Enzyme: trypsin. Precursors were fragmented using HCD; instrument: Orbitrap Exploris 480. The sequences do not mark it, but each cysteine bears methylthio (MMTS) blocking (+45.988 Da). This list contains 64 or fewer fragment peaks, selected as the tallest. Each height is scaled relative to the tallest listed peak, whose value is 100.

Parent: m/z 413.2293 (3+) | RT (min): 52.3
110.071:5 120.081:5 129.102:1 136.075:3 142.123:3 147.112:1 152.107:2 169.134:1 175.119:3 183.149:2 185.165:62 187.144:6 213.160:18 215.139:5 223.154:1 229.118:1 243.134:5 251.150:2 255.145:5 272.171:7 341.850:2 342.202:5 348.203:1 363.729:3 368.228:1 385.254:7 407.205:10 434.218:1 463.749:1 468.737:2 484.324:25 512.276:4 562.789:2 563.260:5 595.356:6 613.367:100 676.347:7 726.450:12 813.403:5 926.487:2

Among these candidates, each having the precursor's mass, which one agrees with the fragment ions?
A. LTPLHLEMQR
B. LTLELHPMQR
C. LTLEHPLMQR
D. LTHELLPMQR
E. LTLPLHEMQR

Best fit: A
Matched b and y ion counts: 10 for A, 5 for B, 5 for C, 5 for D and 8 for E.

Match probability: 99%
Assigned peaks:
110.071: immonium H
175.119: y1
187.144: a2
215.139: b2
341.850: y8+++
407.205: y6++
434.218: y3
463.749: y7++
512.276: y8++
563.260: y4
676.347: y5
813.403: y6
926.487: y7
Another precursor seems to contribute: VIEVLPR, charge 2, m/z 413.26; its peaks: b2 213.160, y2 272.171, b3 342.202, y3 385.254, y4 484.324, y5 613.367, y6 726.450